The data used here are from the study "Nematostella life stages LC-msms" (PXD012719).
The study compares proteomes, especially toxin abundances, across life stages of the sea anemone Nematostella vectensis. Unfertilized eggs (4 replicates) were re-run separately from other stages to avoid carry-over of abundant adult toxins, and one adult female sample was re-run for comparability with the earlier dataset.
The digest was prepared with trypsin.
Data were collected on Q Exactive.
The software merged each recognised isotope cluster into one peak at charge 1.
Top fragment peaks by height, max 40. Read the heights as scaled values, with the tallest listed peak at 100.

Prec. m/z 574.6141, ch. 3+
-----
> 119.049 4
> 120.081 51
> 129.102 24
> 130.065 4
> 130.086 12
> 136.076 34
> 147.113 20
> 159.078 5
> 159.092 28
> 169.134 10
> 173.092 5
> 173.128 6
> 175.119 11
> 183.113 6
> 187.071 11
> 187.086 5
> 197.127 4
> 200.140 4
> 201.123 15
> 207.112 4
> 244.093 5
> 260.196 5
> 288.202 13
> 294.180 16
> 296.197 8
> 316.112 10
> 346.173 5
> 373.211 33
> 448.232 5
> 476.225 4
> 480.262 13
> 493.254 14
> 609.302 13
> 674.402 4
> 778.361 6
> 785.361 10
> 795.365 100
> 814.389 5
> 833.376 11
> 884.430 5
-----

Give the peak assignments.
mz,ion
120.081,imm. F
129.102,y1-H2O
130.086,y1-NH3
147.113,y1
159.078,int. GE-CO
159.092,imm. W
173.128,int. SL-CO
183.113,int. SL-H2O
187.071,int. GE
201.123,int. SL
294.180,y2
316.112,int. GEE
476.225,b5-NH3
480.262,y3
493.254,b5
609.302,y4
795.365,y6
814.389,b8

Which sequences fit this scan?
QAHGVFSSLGEEWFK (high)